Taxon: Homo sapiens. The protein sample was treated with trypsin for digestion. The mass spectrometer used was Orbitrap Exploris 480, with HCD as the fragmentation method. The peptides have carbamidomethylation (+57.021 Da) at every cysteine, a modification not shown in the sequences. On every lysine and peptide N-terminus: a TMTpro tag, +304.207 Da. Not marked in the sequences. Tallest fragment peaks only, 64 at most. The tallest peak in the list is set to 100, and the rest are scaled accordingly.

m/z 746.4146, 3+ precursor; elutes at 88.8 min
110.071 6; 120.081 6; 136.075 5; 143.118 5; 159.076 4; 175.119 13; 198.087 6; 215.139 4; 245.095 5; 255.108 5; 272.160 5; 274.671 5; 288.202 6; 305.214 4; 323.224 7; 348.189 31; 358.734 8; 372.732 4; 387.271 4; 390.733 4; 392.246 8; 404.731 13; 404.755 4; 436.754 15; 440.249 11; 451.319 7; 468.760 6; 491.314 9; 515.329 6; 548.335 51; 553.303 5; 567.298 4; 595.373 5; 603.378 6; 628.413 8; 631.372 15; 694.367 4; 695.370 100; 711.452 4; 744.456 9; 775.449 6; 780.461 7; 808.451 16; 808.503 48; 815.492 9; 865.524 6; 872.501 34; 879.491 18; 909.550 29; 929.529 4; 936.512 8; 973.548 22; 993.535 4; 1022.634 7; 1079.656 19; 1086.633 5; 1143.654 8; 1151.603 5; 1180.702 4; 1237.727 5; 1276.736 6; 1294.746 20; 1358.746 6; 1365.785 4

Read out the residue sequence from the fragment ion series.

Converting the precursor at m/z 746.4146 (3+) to neutral mass gives 2236.222 Da.

From the C-terminus, the y series, with water plus one proton (19.018) as its origin:
y1 175.119: +156.101 = R
y2 288.202: +113.083 = L/I
y3 387.271: +99.069 = V
y4 515.329: +128.058 = Q
y5 628.413: +113.084 = L/I
y6 775.449: +147.036 = M(+15.99)
y7 872.501: +97.052 = P
y8 973.548: +101.047 = T
y9 1086.633: +113.085 = L/I
y10 1143.654: +57.021 = G
y(n) 1358.746: +215.092 = a gap consistent with N + T, or Q + S
Delta (MH+ - last y): 878.48 = a stretch that the mass alone does not identify

b series read N-terminus first; origin at a proton (1.007):
b1 392.246: +391.239 = S with the terminal +304.21
b2 491.314: +99.068 = V
b3 548.335: +57.021 = G
b4 695.370: +147.035 = M(+15.99)
b5 808.451: +113.081 = L/I
b6 879.491: +71.040 = A
b7 936.512: +57.021 = G
b8 993.535: +57.023 = G
b10 1151.603: +158.068 = a gap consistent with A + S, or G + T

From b 993.535, y 1143.654 and the neutral mass: 101.05 = T

The peptide SVGM[+15.9949]IAGGTGITPM[+15.9949]LQVIR is the match, with a theoretical mass of 2236.224 Da. Telling L from I takes more than these masses.

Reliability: confident, 99%
Peaks accounted for: int GT (159.076); y1 (175.119); int IT (215.139); int PM[+15.9949] (245.095); int TGI (272.160); y2 (288.202); tag ion (305.214); y3 (387.271); b1 (392.246); y7-CH4SO²⁺ (404.755); y7²⁺ (436.754); b2 (491.314); y4 (515.329); b3 (548.335); y5 (628.413); b4-CH4SO (631.372); b4 (695.370); y6-CH4SO (711.452); b5-CH4SO (744.456); y6 (775.449); a5 (780.461); b5 (808.451); y7-CH4SO (808.503); b6-CH4SO (815.492); y7 (872.501); b6 (879.491); y8-CH4SO (909.550); b7 (936.512); y8 (973.548); b8 (993.535); y9-CH4SO (1022.634); y10-CH4SO (1079.656); y9 (1086.633); y10 (1143.654); b10 (1151.603); y11-CH4SO (1180.702); y12-CH4SO (1237.727); y13-CH4SO (1294.746); y13 (1358.746); y14-CH4SO (1365.785)